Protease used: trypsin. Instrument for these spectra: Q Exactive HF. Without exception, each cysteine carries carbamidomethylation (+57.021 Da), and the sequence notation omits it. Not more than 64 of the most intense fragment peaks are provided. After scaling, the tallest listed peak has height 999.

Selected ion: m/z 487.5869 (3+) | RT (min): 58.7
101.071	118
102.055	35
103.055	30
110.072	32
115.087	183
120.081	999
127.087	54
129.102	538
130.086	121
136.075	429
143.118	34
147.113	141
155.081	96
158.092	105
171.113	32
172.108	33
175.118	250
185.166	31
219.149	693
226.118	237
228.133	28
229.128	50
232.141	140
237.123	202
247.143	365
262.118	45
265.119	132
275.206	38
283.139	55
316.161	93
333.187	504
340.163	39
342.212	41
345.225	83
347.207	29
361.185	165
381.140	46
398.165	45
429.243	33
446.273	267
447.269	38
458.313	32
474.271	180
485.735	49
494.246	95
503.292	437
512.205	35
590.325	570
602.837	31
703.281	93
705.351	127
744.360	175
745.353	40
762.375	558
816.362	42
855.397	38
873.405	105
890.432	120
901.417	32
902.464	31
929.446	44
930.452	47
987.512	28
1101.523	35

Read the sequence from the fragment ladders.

The neutral mass of the precursor (m/z 487.5869, 3+) is 1459.739 Da.

y series, reading in from the C-terminus, initial value water plus a proton (19.018):
y1 175.118: +156.100 = R
y2 232.141: +57.023 = G
y3 333.187: +101.046 = T
y4 446.273: +113.086 = L/I
y5 503.292: +57.019 = G
y6 590.325: +87.033 = S
y7 705.351: +115.026 = D
y8 762.375: +57.024 = G
y9 890.432: +128.057 = Q
y(n) 1101.523: +211.091 = possibly N + P
Interval from the last y ion to the full peptide (MH+): 359.22 = an open gap

b series, reading in from the N-terminus, initial value a proton (1.007):
b2 247.143: +246.136 = possibly F + V
b(n) 474.271: +227.128 = possibly A + R, or L/I + N, or Q + V

Given the precursor mass, the b ion at 247.143 and the y ion at 1101.523 break bonds that are 113.09 apart: L/I
Given the precursor mass, the b ion at 474.271 and the y ion at 1101.523 break bonds that are 114.04 apart: a mass that would fit N, or G + G
Given the precursor mass, the b ion at 474.271 and the y ion at 890.432 break bonds that are 97.05 apart: P

The steps fix [246.136 Da]L[114.04 Da]PQGDSGLTGR, where a mass stands for residues that they leave open. L is written for L/I.

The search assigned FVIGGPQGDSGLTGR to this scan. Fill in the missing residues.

- FV: calculated 246.137, observed 246.136
- GG: calculated 114.043, observed 114.04
The peptide's calculated mass is 1459.742 Da.

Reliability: 99%
Ions assigned: 101.071 (immonium Q), 120.081 (immonium F), 127.087 (int(GP-CO)), 143.118 (int(IG-CO)), 155.081 (int(GP)), 158.092 (y1-NH3), 171.113 (int(IG)), 175.118 (y1), 219.149 (a2), 226.118 (int(PQ)), 228.133 (int(IGG)), 232.141 (y2), 247.143 (b2), 283.139 (int(GPQ)), 316.161 (y3-NH3), 333.187 (y3), 340.163 (int(GGPQ)), 398.165 (int(PQGD)), 429.243 (y4-NH3), 446.273 (y4), 474.271 (b5), 485.735 (y10-NH3++), 494.246 (y10++), 503.292 (y5), 590.325 (y6), 705.351 (y7), 744.360 (y8-H2O), 745.353 (y8-NH3), 762.375 (y8), 873.405 (y9-NH3), 890.432 (y9), 1101.523 (y12)